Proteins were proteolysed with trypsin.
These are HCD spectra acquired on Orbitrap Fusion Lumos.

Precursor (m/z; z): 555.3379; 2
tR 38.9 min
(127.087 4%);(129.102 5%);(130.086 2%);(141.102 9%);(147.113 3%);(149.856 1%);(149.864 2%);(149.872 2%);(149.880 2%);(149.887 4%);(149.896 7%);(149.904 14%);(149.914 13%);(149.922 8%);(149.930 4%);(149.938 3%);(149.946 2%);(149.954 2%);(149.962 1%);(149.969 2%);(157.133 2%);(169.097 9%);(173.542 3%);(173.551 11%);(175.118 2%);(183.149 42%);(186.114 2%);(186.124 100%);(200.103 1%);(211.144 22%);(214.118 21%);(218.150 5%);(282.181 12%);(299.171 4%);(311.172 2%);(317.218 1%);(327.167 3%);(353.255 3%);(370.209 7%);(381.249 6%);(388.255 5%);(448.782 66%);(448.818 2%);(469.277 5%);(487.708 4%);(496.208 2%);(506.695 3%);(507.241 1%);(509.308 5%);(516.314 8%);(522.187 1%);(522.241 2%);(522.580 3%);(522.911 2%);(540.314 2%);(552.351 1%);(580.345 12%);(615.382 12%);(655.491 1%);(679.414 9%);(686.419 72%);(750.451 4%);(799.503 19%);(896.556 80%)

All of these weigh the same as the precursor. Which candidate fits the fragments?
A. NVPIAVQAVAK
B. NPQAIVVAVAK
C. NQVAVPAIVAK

Candidate A.

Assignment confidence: 99%
Fragment assignments: 186.124 is a2, 896.556 is y9, 686.419 is y7, 448.782 is y9++, 183.149 is int(PI-CO), 211.144 is int(PI), 214.118 is b2, 799.503 is y8, 580.345 is int(PIAVQA), 615.382 is y6, 282.181 is int(PIA), 516.314 is y5, 370.209 is int(AVQA), 381.249 is int(VPIA), 509.308 is int(PIAVQ), 129.102 is y1-H2O, 218.150 is y2, 388.255 is y4, 299.171 is int(AVQ), 147.113 is y1, 311.172 is b3, 130.086 is y1-NH3, 317.218 is y3, 200.103 is int(QA)